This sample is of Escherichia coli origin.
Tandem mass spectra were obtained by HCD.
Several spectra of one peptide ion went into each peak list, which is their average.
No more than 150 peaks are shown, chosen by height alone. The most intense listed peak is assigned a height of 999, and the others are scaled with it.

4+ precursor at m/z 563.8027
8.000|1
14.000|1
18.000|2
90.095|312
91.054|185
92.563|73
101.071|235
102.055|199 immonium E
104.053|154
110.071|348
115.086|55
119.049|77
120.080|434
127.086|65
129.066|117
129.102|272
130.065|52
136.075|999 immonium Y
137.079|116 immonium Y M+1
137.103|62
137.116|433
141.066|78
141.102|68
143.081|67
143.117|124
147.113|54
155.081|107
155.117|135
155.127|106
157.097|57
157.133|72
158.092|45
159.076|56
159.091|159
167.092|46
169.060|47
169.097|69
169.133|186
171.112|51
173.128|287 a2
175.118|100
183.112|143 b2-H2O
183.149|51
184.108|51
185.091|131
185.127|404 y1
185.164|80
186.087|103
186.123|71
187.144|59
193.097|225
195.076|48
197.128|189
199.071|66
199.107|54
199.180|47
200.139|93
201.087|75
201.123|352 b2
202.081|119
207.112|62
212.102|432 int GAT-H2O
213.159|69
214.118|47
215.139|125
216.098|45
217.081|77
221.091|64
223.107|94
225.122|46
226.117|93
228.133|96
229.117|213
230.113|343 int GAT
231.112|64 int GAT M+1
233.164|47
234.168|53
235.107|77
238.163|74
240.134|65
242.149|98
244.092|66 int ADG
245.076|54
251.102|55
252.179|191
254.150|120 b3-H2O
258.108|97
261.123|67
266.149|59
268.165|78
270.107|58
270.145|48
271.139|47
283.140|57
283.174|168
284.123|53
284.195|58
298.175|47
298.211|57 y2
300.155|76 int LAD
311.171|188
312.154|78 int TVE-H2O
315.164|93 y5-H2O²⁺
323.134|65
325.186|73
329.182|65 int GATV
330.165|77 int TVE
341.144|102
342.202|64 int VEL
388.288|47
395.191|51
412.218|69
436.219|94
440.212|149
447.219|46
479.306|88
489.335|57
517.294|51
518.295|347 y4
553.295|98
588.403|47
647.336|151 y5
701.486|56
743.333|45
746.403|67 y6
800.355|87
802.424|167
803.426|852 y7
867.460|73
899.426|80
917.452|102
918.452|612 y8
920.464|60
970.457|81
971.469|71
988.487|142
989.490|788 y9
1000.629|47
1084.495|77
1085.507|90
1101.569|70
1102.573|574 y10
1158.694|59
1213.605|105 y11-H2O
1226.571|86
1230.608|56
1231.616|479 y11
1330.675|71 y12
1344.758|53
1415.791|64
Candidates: {"VTAVDAK[+8.0142]GATVELADGVEGYLR[+10.0083]": 0.99}
Modifications: a heavy SILAC label on K7 and a heavy SILAC label on R22 | Calculated monoisotopic mass: 2251.1815 Da | Matched intensity: 42% | Bonds covered: 12 of 21